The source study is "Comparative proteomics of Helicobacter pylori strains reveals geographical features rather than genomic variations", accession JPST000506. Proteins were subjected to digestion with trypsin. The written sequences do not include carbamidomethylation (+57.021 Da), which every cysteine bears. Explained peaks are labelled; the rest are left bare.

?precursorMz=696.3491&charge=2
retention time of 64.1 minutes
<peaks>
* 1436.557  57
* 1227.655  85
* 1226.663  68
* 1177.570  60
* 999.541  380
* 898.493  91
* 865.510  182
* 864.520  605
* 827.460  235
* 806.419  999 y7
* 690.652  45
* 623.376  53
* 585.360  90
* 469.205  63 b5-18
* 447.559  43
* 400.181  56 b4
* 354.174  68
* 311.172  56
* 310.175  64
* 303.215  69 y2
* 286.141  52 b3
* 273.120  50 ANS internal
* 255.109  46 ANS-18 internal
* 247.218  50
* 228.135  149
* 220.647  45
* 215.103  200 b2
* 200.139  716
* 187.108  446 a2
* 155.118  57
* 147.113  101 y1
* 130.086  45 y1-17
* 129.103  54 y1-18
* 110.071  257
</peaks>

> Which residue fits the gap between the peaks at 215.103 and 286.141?
That is a gap of 71.038, so it matches alanine (A) (residue mass 71.037).

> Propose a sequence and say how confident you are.
DVANSVPSFGDRK
ID confidence: 99%

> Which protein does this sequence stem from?
Delta-aminolevulinic acid dehydratase (BB468_06085, A0AB36S2Q9, Helicobacter pylori), residues 204 to 216.